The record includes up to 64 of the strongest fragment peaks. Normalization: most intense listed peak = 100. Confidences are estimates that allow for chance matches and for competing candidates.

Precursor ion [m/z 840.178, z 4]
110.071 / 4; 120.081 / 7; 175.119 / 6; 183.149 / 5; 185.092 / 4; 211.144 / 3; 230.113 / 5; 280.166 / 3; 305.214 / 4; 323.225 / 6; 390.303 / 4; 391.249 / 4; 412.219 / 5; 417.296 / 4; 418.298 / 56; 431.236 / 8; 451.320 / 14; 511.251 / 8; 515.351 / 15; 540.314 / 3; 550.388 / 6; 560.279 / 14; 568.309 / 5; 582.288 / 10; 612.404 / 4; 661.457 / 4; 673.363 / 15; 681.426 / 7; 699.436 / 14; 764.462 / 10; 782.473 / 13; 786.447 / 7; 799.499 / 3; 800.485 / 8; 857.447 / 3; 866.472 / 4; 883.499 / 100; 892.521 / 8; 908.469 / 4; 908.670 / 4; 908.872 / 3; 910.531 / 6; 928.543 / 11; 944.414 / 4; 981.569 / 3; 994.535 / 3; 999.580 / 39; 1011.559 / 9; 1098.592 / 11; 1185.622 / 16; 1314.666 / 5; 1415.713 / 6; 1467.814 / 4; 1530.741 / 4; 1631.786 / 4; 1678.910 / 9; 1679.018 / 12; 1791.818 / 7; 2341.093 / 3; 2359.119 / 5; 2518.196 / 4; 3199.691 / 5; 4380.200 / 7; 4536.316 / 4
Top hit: [TMTpro]-LPPSTQAPSINGVC[Carbamidomethyl]TDTESSQPLLEQQR (firm)
Modified residues: a TMTpro tag on the N-terminus and carbamidomethylation on C14 | Formula: C135[13C]7H234N38[15N]2O51S | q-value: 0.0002 | Protein: Spectrin beta chain, non-erythrocytic 2 (Sptbn2, Q9QWN8) | Protein positions: 2130-2157 | Neutral mass: 3356.683 Da | Order not fixed by the main ion series: P8-G12
Fragment matches:
| m/z | ion |
|---|---|
| 175.119 | y1 |
| 183.149 | internal-PL-CO |
| 185.092 | internal-PS |
| 211.144 | internal-PL |
| 230.113 | internal-TQ |
| 305.214 | cleaved tag |
| 390.303 | a1 |
| 412.219 | internal-PSIN |
| 418.298 | b1 |
| 431.236 | y3 |
| 511.251 | internal-PPSTQ |
| 515.351 | b2 |
| 560.279 | y4 |
| 568.309 | internal-PSINGV |
| 582.288 | internal-PPSTQA |
| 612.404 | b3 |
| 673.363 | y5 |
| 681.426 | b4-H2O |
| 699.436 | b4 |
| 782.473 | b5-H2O |
| 786.447 | y6 |
| 800.485 | b5 |
| 866.472 | y7-NH3 |
| 883.499 | y7 |
| 910.531 | b6-H2O |
| 928.543 | b6 |
| 981.569 | b7-H2O |
| 994.535 | y8-NH3 |
| 999.580 | b7 |
| 1011.559 | y8 |
| 1098.592 | y9 |
| 1185.622 | y10 |
| 1314.666 | y11 |
| 1415.713 | y12 |
| 1467.814 | b12 |
| 1530.741 | y13 |
| 1631.786 | y14 |
| 1791.818 | y15 |
| 2341.093 | y21-H2O |
| 2359.119 | y21 |

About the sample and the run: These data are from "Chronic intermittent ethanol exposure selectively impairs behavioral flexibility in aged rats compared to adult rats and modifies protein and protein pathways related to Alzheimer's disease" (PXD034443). The sample originates from Rattus norvegicus. Proteins were cut into peptides with trypsin. Instrument = Q Exactive HF.